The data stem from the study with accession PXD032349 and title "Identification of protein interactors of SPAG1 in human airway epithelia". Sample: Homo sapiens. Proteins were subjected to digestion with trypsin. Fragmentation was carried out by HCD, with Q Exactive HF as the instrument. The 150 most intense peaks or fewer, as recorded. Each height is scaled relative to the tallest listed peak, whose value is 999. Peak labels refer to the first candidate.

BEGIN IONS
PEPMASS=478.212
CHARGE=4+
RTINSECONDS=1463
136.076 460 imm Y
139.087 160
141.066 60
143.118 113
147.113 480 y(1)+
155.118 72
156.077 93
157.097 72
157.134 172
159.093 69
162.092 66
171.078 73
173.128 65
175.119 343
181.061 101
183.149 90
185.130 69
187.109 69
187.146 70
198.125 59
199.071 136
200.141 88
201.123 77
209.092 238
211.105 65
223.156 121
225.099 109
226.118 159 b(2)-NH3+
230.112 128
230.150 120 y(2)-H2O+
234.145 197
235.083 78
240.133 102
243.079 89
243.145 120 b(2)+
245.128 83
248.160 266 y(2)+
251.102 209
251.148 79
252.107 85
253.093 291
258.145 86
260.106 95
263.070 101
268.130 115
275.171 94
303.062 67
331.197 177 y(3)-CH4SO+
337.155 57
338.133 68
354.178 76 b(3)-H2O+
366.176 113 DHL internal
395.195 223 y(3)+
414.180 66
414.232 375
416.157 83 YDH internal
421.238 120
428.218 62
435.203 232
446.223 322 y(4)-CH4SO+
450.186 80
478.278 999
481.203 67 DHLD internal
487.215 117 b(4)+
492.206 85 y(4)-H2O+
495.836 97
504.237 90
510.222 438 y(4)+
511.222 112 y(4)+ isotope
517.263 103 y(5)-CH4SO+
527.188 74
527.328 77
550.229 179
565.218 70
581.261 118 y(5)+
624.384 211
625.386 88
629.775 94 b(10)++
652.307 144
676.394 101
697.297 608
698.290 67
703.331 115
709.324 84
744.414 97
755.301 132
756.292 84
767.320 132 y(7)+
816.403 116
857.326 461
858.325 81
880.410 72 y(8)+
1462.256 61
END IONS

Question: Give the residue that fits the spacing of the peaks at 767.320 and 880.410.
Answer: The distance between the peaks is 113.090, which fits the residue mass of leucine or isoleucine (L/I), 113.084.

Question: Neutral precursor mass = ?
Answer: The expression (m/z − 1.00728) × 4 evaluates to 1908.819 Da.

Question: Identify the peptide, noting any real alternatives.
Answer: NKEDQYDHLDAADM(+15.99)TK
Posterior probability: 99%
Also possible: none found

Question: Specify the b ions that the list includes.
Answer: b2, b4 and b10.

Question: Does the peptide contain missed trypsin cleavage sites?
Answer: 1 found, after K2.

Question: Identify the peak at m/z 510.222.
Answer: The ion observed at m/z 510.222 is y(4)+. It represents the last 4 residues (DMTK), charge 1+.